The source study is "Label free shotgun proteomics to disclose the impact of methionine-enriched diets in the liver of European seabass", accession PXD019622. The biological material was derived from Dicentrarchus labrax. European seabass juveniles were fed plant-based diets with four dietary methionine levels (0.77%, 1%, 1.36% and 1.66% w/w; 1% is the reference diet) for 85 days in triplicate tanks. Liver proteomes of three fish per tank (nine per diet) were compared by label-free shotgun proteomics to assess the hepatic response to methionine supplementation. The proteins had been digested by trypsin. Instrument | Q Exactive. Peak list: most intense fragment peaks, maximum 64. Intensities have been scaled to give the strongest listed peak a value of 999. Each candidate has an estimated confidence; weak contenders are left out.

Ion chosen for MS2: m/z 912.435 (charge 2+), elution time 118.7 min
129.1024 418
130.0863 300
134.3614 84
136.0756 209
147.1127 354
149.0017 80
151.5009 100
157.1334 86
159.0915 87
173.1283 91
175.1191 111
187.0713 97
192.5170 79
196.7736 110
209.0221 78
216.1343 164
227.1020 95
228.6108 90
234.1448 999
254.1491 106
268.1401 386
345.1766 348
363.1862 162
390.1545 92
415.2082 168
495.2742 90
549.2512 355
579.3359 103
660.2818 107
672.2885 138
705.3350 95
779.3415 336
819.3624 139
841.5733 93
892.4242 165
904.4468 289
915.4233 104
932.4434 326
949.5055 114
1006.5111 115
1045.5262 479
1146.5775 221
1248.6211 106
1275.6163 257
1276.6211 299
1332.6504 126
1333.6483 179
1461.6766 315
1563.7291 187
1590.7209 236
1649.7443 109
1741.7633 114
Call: [Gln->pyro-Glu]-QRFPC[Carbamidomethyl]FLLTEGEESK - 0.99
PTMs: cyclisation to pyroglutamate on the N-terminus and carbamidomethylation on C5
Chemical formula: C81H122N20O26S
Backbone bonds with an ion: 12 of 14
Neutral mass: 1822.855 Da
Peak labels: 129.1024 [y(1)-H2O], 130.0863 [y(1)-NH3], 147.1127 [y(1)], 187.0713 [int(EG)], 216.1343 [y(2)-H2O], 234.1448 [y(2)], 268.1401 [b(2)], 345.1766 [y(3)-H2O], 363.1862 [y(3)], 415.2082 [b(3)], 549.2512 [y(5)], 660.2818 [y(6)-H2O], 672.2885 [b(5)], 705.3350 [y(12)(2+)], 779.3415 [y(7)], 819.3624 [b(6)], 892.4242 [y(8)], 904.4468 [a(7)], 915.4233 [b(7)-NH3], 932.4434 [b(7)], 1045.5262 [b(8)], 1146.5775 [b(9)], 1275.6163 [b(10)], 1276.6211 [b(10) M+1], 1332.6504 [b(11)], 1333.6483 [b(11) M+1], 1461.6766 [b(12)], 1590.7209 [b(13)]